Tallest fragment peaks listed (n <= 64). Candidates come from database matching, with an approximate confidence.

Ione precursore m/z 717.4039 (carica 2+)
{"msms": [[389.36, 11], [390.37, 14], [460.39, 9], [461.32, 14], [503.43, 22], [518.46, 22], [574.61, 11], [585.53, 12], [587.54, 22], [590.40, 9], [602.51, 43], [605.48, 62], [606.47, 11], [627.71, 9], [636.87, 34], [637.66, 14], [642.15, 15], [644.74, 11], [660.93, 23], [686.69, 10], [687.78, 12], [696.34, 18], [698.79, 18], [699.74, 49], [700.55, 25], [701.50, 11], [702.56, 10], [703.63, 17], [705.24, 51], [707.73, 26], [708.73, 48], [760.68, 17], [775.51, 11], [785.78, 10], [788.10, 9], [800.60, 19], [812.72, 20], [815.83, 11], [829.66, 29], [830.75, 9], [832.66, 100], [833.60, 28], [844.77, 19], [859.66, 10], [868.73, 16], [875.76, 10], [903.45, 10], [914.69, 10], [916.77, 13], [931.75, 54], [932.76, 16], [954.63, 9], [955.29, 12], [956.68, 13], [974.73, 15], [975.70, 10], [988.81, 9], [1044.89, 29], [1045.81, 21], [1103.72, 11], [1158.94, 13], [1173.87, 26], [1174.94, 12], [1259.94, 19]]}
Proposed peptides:
- LFELVNLSELTR [0.99]
Modified residues: none
Formula: C65H108N16O20
Calculated mass: 1432.7926 Da
Matched intensity: 49%
From protein: Peroxin-3 (SELMODRAFT_74269, D8QQF4)
Position in protein: 95-106
Neutral mass: 1432.793 Da
Stretches of unproven order: L1-F2, N6-L7
Matched peaks:
y3	389.36
b3	390.37
b4	503.43
y4	518.46
a5	574.61
y5-H2O or y10++	587.54
b5	602.51
y5	605.48
y5 13C	606.47
p-H2O++	708.73
b7	829.66
b7 13C	830.75
y7	832.66
y7 13C	833.60
y8-NH3	914.69
b8	916.77
y8	931.75
y8 13C	932.76
y9	1044.89
b10	1158.94
y10	1173.87
y10 13C	1174.94
b11	1259.94

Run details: Sample species: Selaginella moellendorffii. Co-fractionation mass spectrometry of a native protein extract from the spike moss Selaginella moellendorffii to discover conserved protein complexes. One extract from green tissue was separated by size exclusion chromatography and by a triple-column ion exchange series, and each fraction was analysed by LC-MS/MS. Sample details: run type: fraction series; material: green tissue; extract: native protein extract, size exclusion chromatography; fraction: SEC fraction 20. Enzyme used for proteolysis: trypsin. Measured on Orbitrap Fusion Lumos. Fragment tolerance: 0.5 m/z.